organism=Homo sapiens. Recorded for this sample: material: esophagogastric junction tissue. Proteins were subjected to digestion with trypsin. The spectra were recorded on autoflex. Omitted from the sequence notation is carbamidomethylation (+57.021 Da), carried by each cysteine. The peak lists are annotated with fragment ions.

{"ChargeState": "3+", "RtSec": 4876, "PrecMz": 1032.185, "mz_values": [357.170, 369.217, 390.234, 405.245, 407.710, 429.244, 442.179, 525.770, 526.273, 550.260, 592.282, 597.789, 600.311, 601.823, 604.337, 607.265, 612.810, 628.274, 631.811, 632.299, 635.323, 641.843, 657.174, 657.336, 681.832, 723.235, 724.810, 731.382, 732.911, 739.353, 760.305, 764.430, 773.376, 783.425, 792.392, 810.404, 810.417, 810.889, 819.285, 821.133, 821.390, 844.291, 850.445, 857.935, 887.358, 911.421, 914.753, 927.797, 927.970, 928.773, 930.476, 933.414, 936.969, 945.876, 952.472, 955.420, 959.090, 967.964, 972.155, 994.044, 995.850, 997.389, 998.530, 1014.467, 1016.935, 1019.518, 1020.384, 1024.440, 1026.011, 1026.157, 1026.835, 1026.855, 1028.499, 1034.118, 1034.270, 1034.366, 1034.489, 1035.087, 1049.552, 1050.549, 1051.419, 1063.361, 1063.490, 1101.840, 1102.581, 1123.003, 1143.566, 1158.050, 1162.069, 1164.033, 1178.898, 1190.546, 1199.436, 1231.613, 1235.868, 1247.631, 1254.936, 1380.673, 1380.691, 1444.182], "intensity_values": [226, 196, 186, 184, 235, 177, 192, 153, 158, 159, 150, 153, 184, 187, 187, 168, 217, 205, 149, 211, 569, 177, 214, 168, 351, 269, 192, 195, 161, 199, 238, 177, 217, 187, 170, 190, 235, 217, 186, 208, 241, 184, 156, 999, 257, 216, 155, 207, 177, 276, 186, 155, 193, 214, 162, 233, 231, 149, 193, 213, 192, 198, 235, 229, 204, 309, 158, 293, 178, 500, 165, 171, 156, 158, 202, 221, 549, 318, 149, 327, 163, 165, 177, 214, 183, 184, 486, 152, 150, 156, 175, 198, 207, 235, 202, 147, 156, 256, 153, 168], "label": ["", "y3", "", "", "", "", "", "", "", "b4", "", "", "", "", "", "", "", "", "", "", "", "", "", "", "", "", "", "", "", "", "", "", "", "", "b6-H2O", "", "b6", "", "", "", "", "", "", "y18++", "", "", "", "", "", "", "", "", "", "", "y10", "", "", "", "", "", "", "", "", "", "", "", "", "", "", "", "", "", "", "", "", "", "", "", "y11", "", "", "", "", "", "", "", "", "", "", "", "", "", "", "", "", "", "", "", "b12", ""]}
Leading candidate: YLSWFLPTEGSVPPPLSSSPGGTSPSPPPR (confidence 0.60)
Measured neutral mass: 3093.533 Da